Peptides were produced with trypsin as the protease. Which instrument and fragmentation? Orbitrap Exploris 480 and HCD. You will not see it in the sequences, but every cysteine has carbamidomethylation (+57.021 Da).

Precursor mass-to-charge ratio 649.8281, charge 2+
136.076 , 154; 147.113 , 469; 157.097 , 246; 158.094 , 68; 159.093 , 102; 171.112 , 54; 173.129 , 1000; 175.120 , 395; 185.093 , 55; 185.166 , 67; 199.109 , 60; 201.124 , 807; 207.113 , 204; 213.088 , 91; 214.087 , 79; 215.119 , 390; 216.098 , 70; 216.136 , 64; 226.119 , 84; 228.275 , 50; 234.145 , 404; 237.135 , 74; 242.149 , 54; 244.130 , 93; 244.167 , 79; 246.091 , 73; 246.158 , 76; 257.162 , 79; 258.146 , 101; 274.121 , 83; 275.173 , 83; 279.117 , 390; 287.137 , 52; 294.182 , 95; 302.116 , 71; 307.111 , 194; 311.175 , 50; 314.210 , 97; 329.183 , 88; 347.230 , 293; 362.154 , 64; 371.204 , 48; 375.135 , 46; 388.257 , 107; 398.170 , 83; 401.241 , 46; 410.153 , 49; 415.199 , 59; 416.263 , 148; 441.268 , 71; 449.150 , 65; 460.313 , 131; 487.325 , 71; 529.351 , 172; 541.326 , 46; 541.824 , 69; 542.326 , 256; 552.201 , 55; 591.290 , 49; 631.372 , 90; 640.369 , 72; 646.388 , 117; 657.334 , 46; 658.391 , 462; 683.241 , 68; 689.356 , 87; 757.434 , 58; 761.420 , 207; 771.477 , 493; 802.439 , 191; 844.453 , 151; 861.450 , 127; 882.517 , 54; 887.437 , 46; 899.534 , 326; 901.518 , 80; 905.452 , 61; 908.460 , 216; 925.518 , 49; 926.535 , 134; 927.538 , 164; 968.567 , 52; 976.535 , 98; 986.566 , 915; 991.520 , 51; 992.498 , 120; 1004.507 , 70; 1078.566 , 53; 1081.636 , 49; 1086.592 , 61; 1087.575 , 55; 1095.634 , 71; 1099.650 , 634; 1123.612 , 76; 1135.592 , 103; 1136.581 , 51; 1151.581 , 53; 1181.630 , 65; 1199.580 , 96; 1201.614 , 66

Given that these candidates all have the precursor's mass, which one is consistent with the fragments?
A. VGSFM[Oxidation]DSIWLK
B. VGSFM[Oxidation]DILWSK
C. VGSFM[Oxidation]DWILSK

It's C: VGSFM[Oxidation]DWILSK. b and y ions matched in the spectrum: 7 for A, 8 for B and 10 for C.

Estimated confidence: almost certain, 99%
Assignments: 147.11: y1, 234.15: y2, 347.23: y3, 157.10: b2, 908.46: y7, 761.42: y6, 844.45: y7-CH4SO, 460.31: y4, 646.39: y5, 159.09: immonium W, 1199.58: y10, 244.13: b3, 226.12: b3-H2O, 216.14: a3, 1078.57: y9-CH4SO, 991.52: y8-CH4SO, 591.29: y10-H2O++
Probable second peptide in the scan: TVLSQIEIAVAR [z=2] - 175.12: y1, 201.12: b2, 246.16: y2, 314.21: b3, 401.24: b4, 416.26: y4, 658.39: y6, 771.48: y7, 899.53: y8, 986.57: y9, 1099.65: y10